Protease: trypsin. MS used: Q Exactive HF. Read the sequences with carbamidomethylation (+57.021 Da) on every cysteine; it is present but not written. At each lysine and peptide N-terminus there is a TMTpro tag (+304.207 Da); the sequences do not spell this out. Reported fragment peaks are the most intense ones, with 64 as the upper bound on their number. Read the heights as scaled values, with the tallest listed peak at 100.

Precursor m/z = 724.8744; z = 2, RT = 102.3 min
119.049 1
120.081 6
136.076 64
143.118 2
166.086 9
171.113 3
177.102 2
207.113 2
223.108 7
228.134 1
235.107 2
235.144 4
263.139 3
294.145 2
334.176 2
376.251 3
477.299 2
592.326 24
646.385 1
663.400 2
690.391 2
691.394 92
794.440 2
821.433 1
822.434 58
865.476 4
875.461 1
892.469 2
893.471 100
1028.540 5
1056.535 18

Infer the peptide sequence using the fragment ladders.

Precursor m/z 724.8744 at 2+ works out to 1447.734 Da neutral mass.

The y-ion series, read from the C-terminus, with a start of 19.018 (water plus a proton):
y1 166.086: +147.068 = F
y2 223.108: +57.022 = G
y3 294.145: +71.037 = A
Subtracting the last y ion from MH+: 1154.60 = a gap (residues unknown)

The b-ion series, read from the N-terminus, with a start of 1.007 (one proton):
b1 376.251: +375.244 = A with the terminal +304.21
b2 477.299: +101.048 = T
b3 592.326: +115.027 = D
b4 691.394: +99.068 = V
b5 822.434: +131.040 = M
b6 893.471: +71.037 = A
b7 1056.535: +163.064 = Y

Across the two ladders, b 1056.535 to the complement of y 294.145: 99.07 = V

Sequence matched: ATDVMAYVAGF (theoretical mass 1447.734 Da).

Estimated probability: 0.99
Peak assignments:
- y1, 166.086
- y2, 223.108
- y3, 294.145
- b1, 376.251
- b2, 477.299
- b3, 592.326
- b4, 691.394
- b5, 822.434
- b6, 893.471
- b7, 1056.535
- b6-H2O, 875.461
- a4, 663.400
- a5, 794.440
- a6, 865.476
- a7, 1028.540
- internal VA-CO, 143.118
- internal VA, 171.113
- internal AY-CO, 207.113
- internal VAG, 228.134
- internal AY, 235.107
- internal YV-CO, 235.144
- internal YV, 263.139
- internal AYV, 334.176
- immonium F, 120.081
- immonium Y, 136.076